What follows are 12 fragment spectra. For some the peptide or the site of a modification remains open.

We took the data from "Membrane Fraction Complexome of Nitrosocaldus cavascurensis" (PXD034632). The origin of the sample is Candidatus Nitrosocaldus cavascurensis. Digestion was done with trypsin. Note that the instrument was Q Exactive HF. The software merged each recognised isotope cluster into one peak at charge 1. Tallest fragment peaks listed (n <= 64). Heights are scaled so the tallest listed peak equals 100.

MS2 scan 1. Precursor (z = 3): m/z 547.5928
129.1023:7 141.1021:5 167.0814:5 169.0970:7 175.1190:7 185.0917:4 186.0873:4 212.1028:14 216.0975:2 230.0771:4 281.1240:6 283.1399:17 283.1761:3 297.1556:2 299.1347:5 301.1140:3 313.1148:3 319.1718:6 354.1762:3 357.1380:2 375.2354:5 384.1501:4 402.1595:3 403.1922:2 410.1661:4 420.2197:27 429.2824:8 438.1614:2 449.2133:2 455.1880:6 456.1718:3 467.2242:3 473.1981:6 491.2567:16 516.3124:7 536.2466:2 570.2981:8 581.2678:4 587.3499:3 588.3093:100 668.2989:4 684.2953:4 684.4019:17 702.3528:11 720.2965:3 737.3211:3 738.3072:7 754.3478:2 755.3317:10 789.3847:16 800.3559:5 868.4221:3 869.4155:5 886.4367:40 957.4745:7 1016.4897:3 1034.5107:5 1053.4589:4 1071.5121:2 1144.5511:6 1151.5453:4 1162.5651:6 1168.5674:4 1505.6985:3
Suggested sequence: ANN[+0.9840]TAPNAPSNPATGSR
Chance of being right: 85%
Alternatives: AN[+0.9840]NTAPNAPSNPATGSR, 10%
Protein's organism: Candidatus Nitrosocaldus
Residues the ladder does not order: A1-N2, G15-S16
Annotated peaks (best match): y6 (588.3093); y9 (886.4367); y4 (420.2197); APN internal (283.1399); y5 (491.2567); y8 (789.3847); PN internal (212.1028); y7 (702.3528); b8 (755.3317); y6-H2O (570.2981); y10 (957.4745); AP internal (169.0970); y1 (175.1190); b8-NH3 (738.3072); b5-H2O (455.1880); y3 (319.1718); PSN-H2O internal (281.1240); b5 (473.1981); PSN internal (299.1347); AP-CO internal (141.1021); y9-NH3 (869.4155); PS-H2O internal (167.0814); y12 (1168.5674); b4-H2O (384.1501); PS internal (185.0917); b7 (684.2953); b11 (1053.4589); y12-NH3 (1151.5453); PNAPSN internal (581.2678); NN[+0.9840] internal (230.0771); b2 (186.0873); b3 (301.1140); APNA internal (354.1762); PNAPS internal (467.2242); y9-H2O (868.4221); b4 (402.1595); b5-NH3 (456.1718); b8-H2O (737.3211); y11 (1071.5121); y4-NH3 (403.1922)

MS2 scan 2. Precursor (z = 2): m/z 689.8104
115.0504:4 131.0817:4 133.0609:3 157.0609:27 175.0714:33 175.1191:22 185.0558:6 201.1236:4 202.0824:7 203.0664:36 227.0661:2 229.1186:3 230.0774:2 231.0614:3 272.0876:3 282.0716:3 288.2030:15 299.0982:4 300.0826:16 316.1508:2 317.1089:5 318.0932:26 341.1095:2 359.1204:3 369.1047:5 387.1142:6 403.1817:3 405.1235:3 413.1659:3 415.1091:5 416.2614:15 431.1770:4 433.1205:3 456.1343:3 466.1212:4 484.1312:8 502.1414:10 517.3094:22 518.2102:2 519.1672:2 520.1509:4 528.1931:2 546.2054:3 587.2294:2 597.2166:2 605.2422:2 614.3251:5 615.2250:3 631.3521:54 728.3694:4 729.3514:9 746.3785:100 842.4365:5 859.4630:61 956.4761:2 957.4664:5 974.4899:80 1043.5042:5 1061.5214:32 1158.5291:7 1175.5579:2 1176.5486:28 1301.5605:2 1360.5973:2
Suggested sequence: SDN[+0.9840]SDLDNTQIR
Chance of being right: 99%
Alternatives: n/a
Protein's organism: Candidatus Nitrosocaldus
Residues the ladder does not order: S1-D2
Annotated peaks: y6 (746.3785); y8 (974.4899); y7 (859.4630); y5 (631.3521); b2 (203.0664); a2 (175.0714); y9 (1061.5214); y10 (1176.5486); b3 (318.0932); y4 (517.3094); y1 (175.1191); b3-H2O (300.0826); y3 (416.2614); y2 (288.2030); b5-H2O (502.1414); y6-NH3 (729.3514); y10-H2O (1158.5291); DN-CO internal (202.0824); b4-H2O (387.1142); b2-H2O (185.0558); y9-H2O (1043.5042); y8-NH3 (957.4664); y7-NH3 (842.4365); y5-NH3 (614.3251); b5 (520.1509); DL-CO internal (201.1236); y6-H2O (728.3694); N[+0.9840]SDL internal (431.1770); b4 (405.1235); DL internal (229.1186); b6-H2O (615.2250); DN[+0.9840] internal (231.0614); DN[+0.9840]SD internal (433.1205); DN internal (230.0774); y8-H2O (956.4761); SDL internal (316.1508)

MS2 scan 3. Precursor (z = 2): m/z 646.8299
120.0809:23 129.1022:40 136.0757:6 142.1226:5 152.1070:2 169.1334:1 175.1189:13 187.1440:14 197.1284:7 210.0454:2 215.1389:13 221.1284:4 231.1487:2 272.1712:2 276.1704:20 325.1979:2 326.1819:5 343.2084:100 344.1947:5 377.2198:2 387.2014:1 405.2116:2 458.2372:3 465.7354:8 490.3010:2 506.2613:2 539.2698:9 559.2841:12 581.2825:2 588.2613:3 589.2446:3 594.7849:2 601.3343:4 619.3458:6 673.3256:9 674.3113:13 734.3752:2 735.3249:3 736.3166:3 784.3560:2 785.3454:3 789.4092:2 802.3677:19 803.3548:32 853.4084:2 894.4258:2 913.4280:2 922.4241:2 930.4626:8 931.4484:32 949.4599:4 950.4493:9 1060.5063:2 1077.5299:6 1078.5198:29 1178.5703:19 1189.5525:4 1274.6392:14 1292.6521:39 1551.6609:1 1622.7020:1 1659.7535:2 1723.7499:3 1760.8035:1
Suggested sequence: LTFKENTDPAR picked at isotope +1
Chance of being right: 90%
Alternatives: n/a
Protein's organism: Candidatus Nitrosocaldus
Residues the ladder does not order: P9-A10
Annotated peaks: y3 (343.2084); b8-H2O (931.4484); imm. F (120.0809); FK internal (276.1704); y7 (802.3677); y10 (1178.5703); a2 (187.1440); b2 (215.1389); y1 (175.1189); y5 (559.2841); y6 (673.3256); y9^2 (539.2698); y8 (930.4626); y8^2 (465.7354); b2-H2O (197.1284); b5 (619.3458); y9 (1077.5299); b3-H2O (344.1947); y3-NH3 (326.1819); b5-H2O (601.3343); b8 (949.4599); y4 (458.2372); y7-NH3 (785.3454); TFK internal (377.2198); b4 (490.3010); y9-NH3 (1060.5063); y8-NH3 (913.4280); y3-H2O (325.1979); y7-H2O (784.3560); FKE internal (405.2116); y10-NH3^2 (581.2825); TFKE internal (506.2613); FKE-H2O internal (387.2014)

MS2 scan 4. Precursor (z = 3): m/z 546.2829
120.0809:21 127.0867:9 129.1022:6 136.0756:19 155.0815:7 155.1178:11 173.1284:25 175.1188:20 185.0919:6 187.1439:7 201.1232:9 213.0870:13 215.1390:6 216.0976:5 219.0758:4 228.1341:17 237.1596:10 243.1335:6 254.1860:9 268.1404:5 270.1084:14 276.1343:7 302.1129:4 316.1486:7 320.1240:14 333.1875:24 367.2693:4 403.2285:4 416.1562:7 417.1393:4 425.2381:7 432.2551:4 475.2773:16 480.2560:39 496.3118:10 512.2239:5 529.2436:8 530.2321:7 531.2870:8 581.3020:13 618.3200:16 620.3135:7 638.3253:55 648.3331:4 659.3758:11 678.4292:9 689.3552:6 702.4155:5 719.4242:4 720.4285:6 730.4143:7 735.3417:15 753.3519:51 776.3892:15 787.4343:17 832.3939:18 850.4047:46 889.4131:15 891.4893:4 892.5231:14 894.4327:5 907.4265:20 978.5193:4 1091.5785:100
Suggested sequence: [+26.0157]-VKIEYAGPDGTFGTR
Chance of being right: 90%
Alternatives: n/a
Protein's organism: Candidatus Nitrosocaldus
Residues the ladder does not order: V1-K2, G13-T14
Annotated peaks: y6 (638.3253); y7 (753.3519); y8 (850.4047); y4 (480.2560); y3 (333.1875); imm. F (120.0809); y9 (907.4265); y1 (175.1188); imm. Y (136.0756); y8-H2O (832.3939); b7 (787.4343); y9-H2O (889.4131); y7-H2O (735.3417); GPD internal (270.1084); PD internal (213.0870); y5 (581.3020); b5 (659.3758); b4 (496.3118); b2-NH3 (237.1596); GP-CO internal (127.0867); b2 (254.1860); y6-H2O (620.3135); b6 (730.4143); GP internal (155.0815); IE internal (243.1335); IE-CO internal (215.1390); PD-CO internal (185.0919); a6 (702.4155); b3 (367.2693)

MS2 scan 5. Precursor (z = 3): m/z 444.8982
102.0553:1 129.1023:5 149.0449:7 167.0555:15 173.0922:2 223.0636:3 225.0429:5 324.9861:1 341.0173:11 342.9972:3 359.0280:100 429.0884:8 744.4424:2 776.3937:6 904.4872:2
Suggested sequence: AEDIKPEFS[+27.9949]IR
Chance of being right: 35%
Alternatives: n/a
Annotated peaks: y6 (776.3937); a2 (173.0922); y7 (904.4872); imm. E (102.0553)

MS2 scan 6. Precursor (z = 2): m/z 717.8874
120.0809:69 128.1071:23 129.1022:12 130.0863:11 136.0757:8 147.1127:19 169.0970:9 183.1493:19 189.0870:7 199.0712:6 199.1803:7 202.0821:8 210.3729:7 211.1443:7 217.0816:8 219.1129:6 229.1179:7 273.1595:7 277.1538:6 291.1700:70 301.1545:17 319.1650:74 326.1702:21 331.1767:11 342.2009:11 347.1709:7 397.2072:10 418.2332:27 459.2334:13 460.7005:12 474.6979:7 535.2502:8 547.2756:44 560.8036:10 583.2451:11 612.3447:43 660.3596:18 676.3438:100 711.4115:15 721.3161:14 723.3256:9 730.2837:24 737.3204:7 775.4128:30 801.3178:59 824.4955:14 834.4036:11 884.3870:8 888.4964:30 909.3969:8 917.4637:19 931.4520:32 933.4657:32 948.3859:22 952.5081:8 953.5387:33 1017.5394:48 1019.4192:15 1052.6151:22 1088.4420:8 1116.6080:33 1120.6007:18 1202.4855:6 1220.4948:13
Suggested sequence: [+42.0106]-LYVELVPEM[+15.9949]KR
Chance of being right: 80%
Alternatives: n/a
Annotated peaks: y5 (676.3438); b2 (319.1650); a2 (291.1700); y8 (1017.5394); b4 (547.2756); y5-CH4SO (612.3447); y8-CH4SO (953.5387); y9 (1116.6080); y6 (775.4128); y7 (888.4964); b3 (418.2332); a1 (128.1071); y9-CH4SO (1052.6151); VPE internal (326.1702); b5 (660.3596); b2-H2O (301.1545); y6-CH4SO (711.4115); y7-CH4SO (824.4955); VEL internal (342.2009); imm. Y (136.0757); VE internal (229.1179)

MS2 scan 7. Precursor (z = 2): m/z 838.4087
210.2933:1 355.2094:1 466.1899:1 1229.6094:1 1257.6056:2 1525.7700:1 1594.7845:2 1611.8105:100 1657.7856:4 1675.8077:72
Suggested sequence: not identified

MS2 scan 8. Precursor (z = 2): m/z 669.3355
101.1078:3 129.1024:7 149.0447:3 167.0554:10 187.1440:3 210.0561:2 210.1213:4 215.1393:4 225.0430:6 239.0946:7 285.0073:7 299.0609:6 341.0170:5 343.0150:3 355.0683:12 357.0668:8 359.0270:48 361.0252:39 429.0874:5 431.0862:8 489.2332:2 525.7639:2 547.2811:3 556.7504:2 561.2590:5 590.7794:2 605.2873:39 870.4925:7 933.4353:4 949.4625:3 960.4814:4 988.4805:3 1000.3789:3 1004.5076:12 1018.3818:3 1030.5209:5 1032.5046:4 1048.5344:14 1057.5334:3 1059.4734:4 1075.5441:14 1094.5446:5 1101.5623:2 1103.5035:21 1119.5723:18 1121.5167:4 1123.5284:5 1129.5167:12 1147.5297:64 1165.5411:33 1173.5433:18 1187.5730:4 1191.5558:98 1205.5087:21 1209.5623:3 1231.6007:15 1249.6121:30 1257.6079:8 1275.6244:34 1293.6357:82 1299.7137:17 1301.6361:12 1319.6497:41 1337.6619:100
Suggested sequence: no reliable match

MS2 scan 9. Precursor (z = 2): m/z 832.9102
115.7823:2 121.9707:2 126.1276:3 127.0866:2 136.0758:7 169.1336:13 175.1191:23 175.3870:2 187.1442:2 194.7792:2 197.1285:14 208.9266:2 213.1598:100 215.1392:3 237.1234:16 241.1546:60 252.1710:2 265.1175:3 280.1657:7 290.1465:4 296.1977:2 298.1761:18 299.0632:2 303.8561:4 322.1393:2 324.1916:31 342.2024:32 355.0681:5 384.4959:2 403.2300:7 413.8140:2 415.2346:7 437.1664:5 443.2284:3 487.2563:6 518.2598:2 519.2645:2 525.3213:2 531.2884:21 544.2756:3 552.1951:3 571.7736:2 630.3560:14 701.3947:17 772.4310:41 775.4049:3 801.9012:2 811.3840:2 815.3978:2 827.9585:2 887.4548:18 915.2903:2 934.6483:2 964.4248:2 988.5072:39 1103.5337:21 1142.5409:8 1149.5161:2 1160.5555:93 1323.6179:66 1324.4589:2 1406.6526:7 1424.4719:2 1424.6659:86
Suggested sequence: [+26.0157]-TLTYGDTDAAVQLDR
Chance of being right: 50%
Alternatives: n/a
Annotated peaks: a2 (213.1598); y11 (1160.5555); y13 (1424.6659); y12 (1323.6179); b2 (241.1546); y7 (772.4310); y9 (988.5072); b3 (342.2024); b3-H2O (324.1916); y1 (175.1191); y4 (531.2884); y10 (1103.5337); y8 (887.4548); y6 (701.3947); TY-CO internal (237.1234); y5 (630.3560); LT-H2O internal (197.1285); y11-H2O (1142.5409); y3 (403.2300); imm. Y (136.0758); y13-H2O (1406.6526); b4-H2O (487.2563); TYGD internal (437.1664); y2 (290.1465); TY internal (265.1175); b5-H2O (544.2756); LT internal (215.1392); y11-H2O^2 (571.7736); b9 (964.4248); TYG internal (322.1393); LT-CO internal (187.1442)

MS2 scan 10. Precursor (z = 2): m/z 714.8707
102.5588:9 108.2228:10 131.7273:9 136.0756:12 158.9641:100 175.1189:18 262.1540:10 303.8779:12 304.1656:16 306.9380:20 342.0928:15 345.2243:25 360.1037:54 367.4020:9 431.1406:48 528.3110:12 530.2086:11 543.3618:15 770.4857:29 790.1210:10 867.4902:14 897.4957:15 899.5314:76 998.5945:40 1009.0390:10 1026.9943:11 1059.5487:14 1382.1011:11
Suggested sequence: [+42.0106]-DSDAVEQVVVGLR
Chance of being right: 85%
Alternatives: n/a
Protein's organism: Candidatus Nitrosocaldus
Residues the ladder does not order: D1-D3, Q7-V8, G11-L12
Annotated peaks: y8 (899.5314); b3 (360.1037); b4 (431.1406); y9 (998.5945); y7 (770.4857); y3 (345.2243); y1 (175.1189); y5 (543.3618); b3-H2O (342.0928); b5 (530.2086)

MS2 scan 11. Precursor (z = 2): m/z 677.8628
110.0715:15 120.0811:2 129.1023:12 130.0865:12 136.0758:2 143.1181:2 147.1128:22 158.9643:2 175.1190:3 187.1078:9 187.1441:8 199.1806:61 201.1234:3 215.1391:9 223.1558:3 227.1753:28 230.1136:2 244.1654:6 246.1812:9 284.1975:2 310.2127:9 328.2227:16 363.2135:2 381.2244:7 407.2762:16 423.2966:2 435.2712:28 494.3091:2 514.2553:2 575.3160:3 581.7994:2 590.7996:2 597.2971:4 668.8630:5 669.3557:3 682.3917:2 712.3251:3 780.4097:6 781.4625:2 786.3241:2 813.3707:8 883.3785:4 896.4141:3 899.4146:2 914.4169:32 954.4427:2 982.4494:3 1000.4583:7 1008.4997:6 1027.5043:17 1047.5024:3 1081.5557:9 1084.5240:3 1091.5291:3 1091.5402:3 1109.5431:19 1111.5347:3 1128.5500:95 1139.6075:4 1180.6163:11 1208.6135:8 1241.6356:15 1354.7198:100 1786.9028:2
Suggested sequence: LITLTTDNNTVK with a sodium ion in place of a proton (+21.982 Da) (unlocalised)
Chance of being right: 90%
Alternatives: n/a
Protein's organism: Candidatus Nitrosocaldus
Annotated peaks: precursor (1354.7198); y10 (1128.5500); a2 (199.1806); y8 (914.4169); b2 (227.1753); y1 (147.1128); b10 (1109.5431); y9 (1027.5043); b3 (328.2227); y11 (1241.6356); y1-NH3 (130.0865); y1-H2O (129.1023); a11 (1180.6163); y2 (246.1812); IT internal (215.1391); a10 (1081.5557); b3-H2O (310.2127); y7 (813.3707); IT-CO internal (187.1441); b11 (1208.6135); b9 (1008.4997); b7 (780.4097); precursor-H2O^2 (668.8630); y5 (575.3160); y8-H2O (896.4141); precursor-NH3^2 (669.3557); b10-H2O (1091.5291); TV internal (201.1234); y6 (712.3251); y9^2 (514.2553); b4-H2O (423.2966)

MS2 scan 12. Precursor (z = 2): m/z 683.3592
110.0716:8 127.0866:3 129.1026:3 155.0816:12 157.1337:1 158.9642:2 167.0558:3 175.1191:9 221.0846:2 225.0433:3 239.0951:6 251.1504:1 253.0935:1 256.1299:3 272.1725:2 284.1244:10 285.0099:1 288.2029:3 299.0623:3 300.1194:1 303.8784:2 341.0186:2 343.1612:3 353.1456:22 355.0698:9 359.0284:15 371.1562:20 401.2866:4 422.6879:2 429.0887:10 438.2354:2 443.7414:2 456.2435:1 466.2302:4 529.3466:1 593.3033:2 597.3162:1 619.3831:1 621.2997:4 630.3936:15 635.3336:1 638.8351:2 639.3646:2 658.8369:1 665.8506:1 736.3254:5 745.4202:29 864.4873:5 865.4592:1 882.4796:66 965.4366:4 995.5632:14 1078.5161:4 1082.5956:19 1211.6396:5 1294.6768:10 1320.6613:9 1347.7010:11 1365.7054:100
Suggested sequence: [+26.0157]-AGESLHDTQLIR
Chance of being right: 75%
Alternatives: n/a
Annotated peaks: precursor (1365.7054); y7 (882.4796); y6 (745.4202); b4-H2O (353.1456); b4 (371.1562); y9 (1082.5956); y5 (630.3936); y8 (995.5632); b2 (155.0816); b3 (284.1244); y1 (175.1191); imm. H (110.0716); y10 (1211.6396); b7 (736.3254); b5-H2O (466.2302); b6 (621.2997); b10 (1078.5161); y3 (401.2866); b9 (965.4366); a2 (127.0866); a4 (343.1612); y2 (288.2029); a3 (256.1299); a6 (593.3033); y4 (529.3466); y10-H2O^2 (597.3162); LH internal (251.1504); HD internal (253.0935); y7-NH3 (865.4592)